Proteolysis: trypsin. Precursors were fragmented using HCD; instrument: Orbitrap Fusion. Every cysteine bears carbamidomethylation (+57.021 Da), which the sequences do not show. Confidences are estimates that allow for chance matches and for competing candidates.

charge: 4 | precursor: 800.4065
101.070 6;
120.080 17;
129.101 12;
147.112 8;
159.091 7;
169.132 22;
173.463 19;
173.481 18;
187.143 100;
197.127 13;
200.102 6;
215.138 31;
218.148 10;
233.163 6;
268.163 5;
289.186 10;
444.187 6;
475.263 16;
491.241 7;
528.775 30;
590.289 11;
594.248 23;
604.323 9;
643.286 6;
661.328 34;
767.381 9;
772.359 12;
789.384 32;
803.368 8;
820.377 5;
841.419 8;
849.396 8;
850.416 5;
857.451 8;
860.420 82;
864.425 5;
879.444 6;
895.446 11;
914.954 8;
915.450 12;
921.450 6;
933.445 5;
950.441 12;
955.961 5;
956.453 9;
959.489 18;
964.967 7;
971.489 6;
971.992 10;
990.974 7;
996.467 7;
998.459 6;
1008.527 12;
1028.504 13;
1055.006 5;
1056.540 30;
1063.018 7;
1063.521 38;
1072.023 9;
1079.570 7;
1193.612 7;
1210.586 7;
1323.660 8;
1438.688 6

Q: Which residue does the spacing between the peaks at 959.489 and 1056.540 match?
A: Gap: 97.051 | Match: proline (P) | Residue mass: 97.053

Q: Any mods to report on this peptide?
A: Nope.

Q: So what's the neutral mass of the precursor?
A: Computed: 3197.597 Da. Method: (m/z − 1.00728) × 4.

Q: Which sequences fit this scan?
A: TLSEDEKFLFLDKDFINSPVAQADWAAK 99%

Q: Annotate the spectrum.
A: 101.070 = immonium Q | 120.080 = immonium F | 129.101 = y1-H2O | 147.112 = y1 | 159.091 = immonium W | 187.143 = a2 | 197.127 = b2-H2O | 200.102 = int(AQ) | 215.138 = b2 | 218.148 = y2 | 268.163 = int(PVA) | 289.186 = y3 | 444.187 = int(ADWA) | 475.263 = y4 | 528.775 = y10++ | 590.289 = y5 | 661.328 = y6 | 772.359 = y7-NH3 | 789.384 = y7 | 803.368 = b7 | 841.419 = b14++ | 860.420 = y8 | 914.954 = b15++ | 915.450 = b15++ isotope | 950.441 = b8 | 959.489 = y9 | 971.489 = b16++ | 971.992 = b16++ isotope | 1028.504 = b17++ | 1056.540 = y10 | 1063.018 = b18-H2O++ | 1063.521 = b9 | 1072.023 = b18++ | 1210.586 = b10 | 1323.660 = b11 | 1438.688 = b12

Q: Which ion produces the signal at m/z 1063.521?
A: What appears at m/z 1063.521 is b9, namely the first 9 residues (TLSEDEKFL), charge 1+.